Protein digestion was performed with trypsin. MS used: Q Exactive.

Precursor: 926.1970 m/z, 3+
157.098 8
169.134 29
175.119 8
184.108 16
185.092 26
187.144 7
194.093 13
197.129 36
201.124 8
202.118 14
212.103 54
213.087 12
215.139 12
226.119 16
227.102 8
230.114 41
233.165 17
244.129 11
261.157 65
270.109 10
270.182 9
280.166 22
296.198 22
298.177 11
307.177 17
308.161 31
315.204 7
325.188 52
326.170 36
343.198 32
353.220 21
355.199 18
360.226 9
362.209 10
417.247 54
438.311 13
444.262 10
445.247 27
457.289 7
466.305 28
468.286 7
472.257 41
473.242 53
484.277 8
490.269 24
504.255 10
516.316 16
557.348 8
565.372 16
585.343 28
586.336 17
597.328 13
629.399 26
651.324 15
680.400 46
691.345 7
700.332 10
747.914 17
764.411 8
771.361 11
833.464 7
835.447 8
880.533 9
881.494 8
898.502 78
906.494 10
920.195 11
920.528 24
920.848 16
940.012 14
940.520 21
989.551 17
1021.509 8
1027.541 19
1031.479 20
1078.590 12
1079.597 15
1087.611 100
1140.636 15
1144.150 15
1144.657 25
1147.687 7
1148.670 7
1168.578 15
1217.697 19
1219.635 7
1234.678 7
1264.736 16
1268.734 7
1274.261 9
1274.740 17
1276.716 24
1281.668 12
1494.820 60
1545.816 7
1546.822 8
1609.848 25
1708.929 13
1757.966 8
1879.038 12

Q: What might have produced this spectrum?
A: QTIFLPVVGLVDPEKLQ[Deamidated]PGDLVGVNK
Confidence: 99%

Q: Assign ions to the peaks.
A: {"157.098": "internal-VG", "169.134": "internal-PV-CO", "187.144": "internal-TI-CO", "197.129": "internal-PV", "202.118": "a2", "212.103": "b2-H2O", "213.087": "b2-NH3", "215.139": "internal-TI", "227.102": "internal-PE", "230.114": "b2", "244.129": "y2-NH3", "261.157": "y2", "270.109": "internal-PGD", "270.182": "internal-VGL", "296.198": "internal-PVV", "315.204": "y6 2+", "325.188": "b3-H2O", "326.170": "b3-NH3", "343.198": "b3", "353.220": "internal-PVVG", "355.199": "internal-PEK", "360.226": "y3", "362.209": "internal-TIF", "417.247": "y4", "466.305": "internal-PVVGL", "468.286": "internal-PEKL", "472.257": "b4-H2O", "473.242": "b4-NH3", "490.269": "b4", "516.316": "y5", "565.372": "internal-PVVGLV", "585.343": "b5-H2O", "597.328": "internal-PEKLQ[Deamidated]", "629.399": "y6", "747.914": "y14 2+", "880.533": "b8-H2O", "898.502": "y9", "920.195": "precursor-H2O 3+", "920.528": "precursor-H2O 3+ 13C", "940.012": "y18 2+", "940.520": "y18 2+ 13C", "989.551": "y19 2+", "1027.541": "y10", "1087.611": "y21 2+", "1140.636": "y11", "1144.150": "y22 2+", "1144.657": "y22 2+ 13C", "1217.697": "y23 2+", "1264.736": "b12-H2O", "1268.734": "y12", "1494.820": "y14", "1609.848": "y15", "1708.929": "y16"}

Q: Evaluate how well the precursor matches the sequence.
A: Calculation gives m/z 926.1880, hence an error of +9.7 ppm.

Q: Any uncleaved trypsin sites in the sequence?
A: 1 left uncut: after K15.

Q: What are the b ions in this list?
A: b2, b3 and b4.

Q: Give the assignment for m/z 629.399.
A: You are looking at y6 at m/z 629.399, which corresponds to the last 6 residues (LVGVNK), charge 1+.